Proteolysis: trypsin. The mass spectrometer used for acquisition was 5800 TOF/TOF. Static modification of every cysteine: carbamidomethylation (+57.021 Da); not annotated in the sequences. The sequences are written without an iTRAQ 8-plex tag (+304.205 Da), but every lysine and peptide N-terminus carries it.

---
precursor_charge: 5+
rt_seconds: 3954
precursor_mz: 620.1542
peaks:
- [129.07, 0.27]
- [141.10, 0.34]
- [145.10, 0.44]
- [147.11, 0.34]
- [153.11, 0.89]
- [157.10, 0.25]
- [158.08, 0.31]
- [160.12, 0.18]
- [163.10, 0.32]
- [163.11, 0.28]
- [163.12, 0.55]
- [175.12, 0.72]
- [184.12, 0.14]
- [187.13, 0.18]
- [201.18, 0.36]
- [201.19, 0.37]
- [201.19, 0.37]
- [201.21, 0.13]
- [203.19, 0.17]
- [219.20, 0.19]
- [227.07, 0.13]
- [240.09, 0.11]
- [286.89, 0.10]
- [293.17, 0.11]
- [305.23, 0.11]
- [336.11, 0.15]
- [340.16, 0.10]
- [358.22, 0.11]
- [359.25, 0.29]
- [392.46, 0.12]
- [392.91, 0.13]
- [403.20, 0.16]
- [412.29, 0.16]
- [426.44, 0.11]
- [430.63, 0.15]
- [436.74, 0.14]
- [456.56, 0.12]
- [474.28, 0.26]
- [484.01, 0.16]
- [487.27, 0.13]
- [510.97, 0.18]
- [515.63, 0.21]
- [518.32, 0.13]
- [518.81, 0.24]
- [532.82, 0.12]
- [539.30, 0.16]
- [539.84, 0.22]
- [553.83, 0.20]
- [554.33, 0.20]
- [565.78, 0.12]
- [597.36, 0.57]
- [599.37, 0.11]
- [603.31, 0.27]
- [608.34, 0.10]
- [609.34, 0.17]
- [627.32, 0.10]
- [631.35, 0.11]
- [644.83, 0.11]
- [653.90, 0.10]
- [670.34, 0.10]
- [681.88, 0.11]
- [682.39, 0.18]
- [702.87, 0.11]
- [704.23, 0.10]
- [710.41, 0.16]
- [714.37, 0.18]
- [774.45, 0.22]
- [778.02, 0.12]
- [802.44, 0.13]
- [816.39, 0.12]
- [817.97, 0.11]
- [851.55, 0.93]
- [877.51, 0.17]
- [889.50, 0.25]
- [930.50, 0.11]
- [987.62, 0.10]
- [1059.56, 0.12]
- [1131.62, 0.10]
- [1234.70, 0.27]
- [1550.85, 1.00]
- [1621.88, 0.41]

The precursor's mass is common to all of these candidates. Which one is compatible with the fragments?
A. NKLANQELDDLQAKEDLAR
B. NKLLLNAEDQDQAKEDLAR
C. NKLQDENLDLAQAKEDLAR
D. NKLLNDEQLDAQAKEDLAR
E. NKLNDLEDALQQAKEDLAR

E. Matches (b and y ions) = 7 for A, 6 for B, 6 for C, 7 for D and 12 for E.

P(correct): 99%
Peak assignments: y1 (175.12) | y3 (359.25) | b4++ (539.84) | y7++ (553.83) | y7++ isotope (554.33) | b5++ (597.36) | y5 (603.31) | y8-NH3++ (609.34) | b6++ (653.90) | y9++ (681.88) | b9-H2O++ (802.44) | b2 (851.55) | y8 (1234.70) | b8 (1550.85) | b9 (1621.88)